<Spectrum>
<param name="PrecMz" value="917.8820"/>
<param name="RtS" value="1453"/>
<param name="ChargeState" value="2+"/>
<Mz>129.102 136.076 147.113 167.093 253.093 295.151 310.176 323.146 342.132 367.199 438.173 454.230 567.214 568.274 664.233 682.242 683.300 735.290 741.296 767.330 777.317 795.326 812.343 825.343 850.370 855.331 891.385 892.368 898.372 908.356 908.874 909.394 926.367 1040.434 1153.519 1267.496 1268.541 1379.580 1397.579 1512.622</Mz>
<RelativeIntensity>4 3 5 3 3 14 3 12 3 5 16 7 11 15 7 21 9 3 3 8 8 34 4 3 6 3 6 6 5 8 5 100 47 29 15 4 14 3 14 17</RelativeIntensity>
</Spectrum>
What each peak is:
ion	m/z
y1-H2O	129.10
imm Y	136.08
y1	147.11
int. HD	253.09
a4	295.15
y2	310.18
b4	323.15
int. PED	342.13
y3	367.20
b5	438.17
y4	454.23
b6	567.21
y5	568.27
b7-H2O	664.23
b7	682.24
y6	683.30
a8	767.33
b8-H2O	777.32
b8	795.33
y7	812.34
y14++	825.34
y8-H2O	891.39
y8-NH3	892.37
a9	898.37
b9-H2O	908.36
precursor-H2O++	908.87
y8	909.39
b9	926.37
y9	1040.43
y10	1153.52
b12	1267.50
y11	1268.54
y12-H2O	1379.58
y12	1397.58
y13	1512.62
Candidate: AGGHDEDLMPEDNSGYK
Est. probability: 0.99
Error: +1.0 ppm
Intensity explained: 96%
Bonds covered: 14 of 16
Precursor neutral mass: 1833.749 Da
Stretches of unproven order: A1-G3

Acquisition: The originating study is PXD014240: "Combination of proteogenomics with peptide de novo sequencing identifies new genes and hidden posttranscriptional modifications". Biological source: Sordaria macrospora. Conditions of this sample: strain: R19027 (wild type); genotype: wild type; genome: PRJNA391581; material: mycelium; time: 7 days; medium: BMM liquid medium; method: trypsin digestion, pH 8. Proteins were subjected to digestion with trypsin.